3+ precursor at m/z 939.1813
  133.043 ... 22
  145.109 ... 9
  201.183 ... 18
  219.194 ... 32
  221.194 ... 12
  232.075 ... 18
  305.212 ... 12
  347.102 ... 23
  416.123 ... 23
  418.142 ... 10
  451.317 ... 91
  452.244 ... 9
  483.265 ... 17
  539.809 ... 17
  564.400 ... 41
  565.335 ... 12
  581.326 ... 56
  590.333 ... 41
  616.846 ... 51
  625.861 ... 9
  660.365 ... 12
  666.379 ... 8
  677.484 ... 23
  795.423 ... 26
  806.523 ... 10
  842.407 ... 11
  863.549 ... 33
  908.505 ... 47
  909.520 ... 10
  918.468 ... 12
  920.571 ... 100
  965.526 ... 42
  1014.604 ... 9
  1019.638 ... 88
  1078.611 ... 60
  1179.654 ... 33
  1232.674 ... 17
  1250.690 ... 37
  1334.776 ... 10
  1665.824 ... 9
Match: (itraq8)-M(ox)ITELGLTAC(cam)ADSIVGGELIK(itraq8)
Estimated confidence: 0.99
Mods: an iTRAQ 8-plex tag on the N-terminus, oxidation on M1, carbamidomethylation on C10 and an iTRAQ 8-plex tag on K21 | Calculated monoisotopic mass: 2814.5332 Da | Precursor error: -4.0 ppm | Intensity explained: 69% | Backbone bonds with an ion: 17 of 20 | From protein: ABC transporter domain-containing protein (PHATRDRAFT_31433, B7FRB6) | Protein positions: 179-199 | Precursor neutral mass: 2814.522 Da
Fragment ions: imm. C(cam) at 133.043; int. AC(cam) at 232.075; cleaved tag at 305.212; int. C(cam)AD at 347.102; y1 at 451.317; b1 at 452.244; y2 at 564.400; b2 at 565.335; b3 at 666.379; y3 at 677.484; b4 at 795.423; y4 at 806.523; y5 at 863.549; b5 at 908.505; y6 at 920.571; b6 at 965.526; y7 at 1019.638; b7 at 1078.611; b8 at 1179.654; b9-H2O at 1232.674; b9 at 1250.690; y10 at 1334.776; b13-H2O at 1665.824

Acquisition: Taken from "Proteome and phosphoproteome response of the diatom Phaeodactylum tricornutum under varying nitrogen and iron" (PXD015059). Species sampled: Phaeodactylum tricornutum. Sample details: material: cells. Protease: trypsin. Tandem mass spectra were obtained on LTQ Orbitrap Velos.